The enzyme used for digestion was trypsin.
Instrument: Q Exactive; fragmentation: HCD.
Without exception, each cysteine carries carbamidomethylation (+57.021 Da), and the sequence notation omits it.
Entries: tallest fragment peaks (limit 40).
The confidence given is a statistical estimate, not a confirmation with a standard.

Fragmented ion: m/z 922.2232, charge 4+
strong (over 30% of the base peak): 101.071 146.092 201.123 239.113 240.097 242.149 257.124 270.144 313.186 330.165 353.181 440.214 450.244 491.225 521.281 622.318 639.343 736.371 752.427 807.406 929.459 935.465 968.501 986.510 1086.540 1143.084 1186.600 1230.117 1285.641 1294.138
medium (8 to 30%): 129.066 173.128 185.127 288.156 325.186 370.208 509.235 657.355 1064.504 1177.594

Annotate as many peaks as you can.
{"353.181": "b3-NH3", "1086.540": "y20++", "1230.117": "y23++", "240.097": "b2-NH3", "736.371": "y7", "257.124": "b2", "101.071": "a1", "807.406": "y8", "440.214": "b4-NH3", "201.123": "internal-LS", "1186.600": "y22++", "270.144": "internal-LSS-H2O", "313.186": "y3", "450.244": "y4", "330.165": "internal-ITD", "929.459": "y17++", "639.343": "b6-H2O", "935.465": "y9", "968.501": "b9-H2O", "986.510": "b9", "521.281": "y5", "242.149": "internal-QL", "1143.084": "y21++", "1285.641": "y24-NH3++", "239.113": "b2-H2O", "752.427": "b7-H2O", "1294.138": "y24++", "1064.504": "y10", "657.355": "b6", "288.156": "internal-LSS", "370.208": "b3", "173.128": "internal-LS-CO", "185.127": "y1", "129.066": "internal-GA", "1177.594": "y11"}

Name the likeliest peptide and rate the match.
1) QQLSSLITDLQSSISNLSQAK[Label:13C(6)15N(2)]EELEQASQAHGAR[Label:13C(6)15N(4)] - high